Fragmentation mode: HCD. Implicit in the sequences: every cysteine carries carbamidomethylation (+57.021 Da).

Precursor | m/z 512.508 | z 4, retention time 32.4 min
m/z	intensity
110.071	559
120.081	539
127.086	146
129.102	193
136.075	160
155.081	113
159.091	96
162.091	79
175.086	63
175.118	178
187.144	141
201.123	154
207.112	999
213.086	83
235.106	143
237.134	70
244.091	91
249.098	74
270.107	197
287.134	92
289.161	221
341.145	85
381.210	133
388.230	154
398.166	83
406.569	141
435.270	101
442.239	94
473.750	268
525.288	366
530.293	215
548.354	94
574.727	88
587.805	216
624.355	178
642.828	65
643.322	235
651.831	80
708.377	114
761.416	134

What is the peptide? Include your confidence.
SFGPDQLQDLGQHVHVGGR
Confidence: almost certain, 99%
Other candidates: none found

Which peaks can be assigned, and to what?
immonium H = 110.071; immonium F = 120.081; int(GP-28) = 127.086; int(GP) = 155.081; y1 = 175.118; a2 = 207.112; int(PD) = 213.086; b2 = 235.106; int(HV) = 237.134; int(DQ) = 244.091; int(GPD) = 270.107; y3 = 289.161; int(PDQ) = 341.145; y7^2+ = 381.210; y4 = 388.230; int(GPDQ) = 398.166; y9^2+ = 473.750; y5 = 525.288; y10^2+ = 530.293; y11^2+ = 587.805; y6 = 624.355; y12-18^2+ = 642.828; y12-17^2+ = 643.322; y12^2+ = 651.831; y13^2+ = 708.377; y7 = 761.416

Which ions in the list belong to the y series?
y1, y3, y4, y5, y6, y7, y9, y10, y11, y12 and y13.